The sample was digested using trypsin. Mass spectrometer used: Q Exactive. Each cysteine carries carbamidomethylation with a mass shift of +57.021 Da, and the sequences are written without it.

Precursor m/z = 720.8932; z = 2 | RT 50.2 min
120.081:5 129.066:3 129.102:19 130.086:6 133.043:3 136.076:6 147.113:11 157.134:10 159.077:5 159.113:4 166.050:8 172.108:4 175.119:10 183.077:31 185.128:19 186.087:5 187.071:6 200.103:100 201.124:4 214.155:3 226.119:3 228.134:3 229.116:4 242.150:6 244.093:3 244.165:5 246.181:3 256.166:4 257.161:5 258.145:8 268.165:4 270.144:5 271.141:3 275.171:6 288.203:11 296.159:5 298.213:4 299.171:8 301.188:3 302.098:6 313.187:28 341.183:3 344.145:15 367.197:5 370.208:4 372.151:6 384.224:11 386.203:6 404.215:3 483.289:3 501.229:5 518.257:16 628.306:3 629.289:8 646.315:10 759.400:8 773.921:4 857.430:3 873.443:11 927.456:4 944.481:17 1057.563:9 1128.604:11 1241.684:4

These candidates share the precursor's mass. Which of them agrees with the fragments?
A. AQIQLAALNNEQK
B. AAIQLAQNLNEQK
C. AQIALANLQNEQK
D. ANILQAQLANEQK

Select C (AQIALANLQNEQK).

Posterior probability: 99%
Fragment annotation: y1 = 147.113; y2 = 275.171; y3 = 404.215; y4 = 518.257; y5 = 646.315; y6 = 759.400; y7 = 873.443; y8 = 944.481; y9 = 1057.563; y10 = 1128.604; y11 = 1241.684; b2 = 200.103; b3 = 313.187; b4 = 384.224; y1-H2O = 129.102; y1-NH3 = 130.086; y2-H2O = 257.161; y2-NH3 = 258.145; y3-H2O = 386.203; y4-NH3 = 501.229; y5-H2O = 628.306; y5-NH3 = 629.289; y8-NH3 = 927.456; b2-NH3 = 183.077; b3-NH3 = 296.159; b4-NH3 = 367.197; a2 = 172.108; internal-IA-CO = 157.134; internal-IA = 185.128; internal-AN = 186.087; internal-QI-CO = 214.155; internal-NL = 228.134; internal-QI = 242.150; internal-NE = 244.093; internal-ALA = 256.166; internal-IAL = 298.213; internal-LAN = 299.171; internal-ALAN = 370.208; internal-QNE = 372.151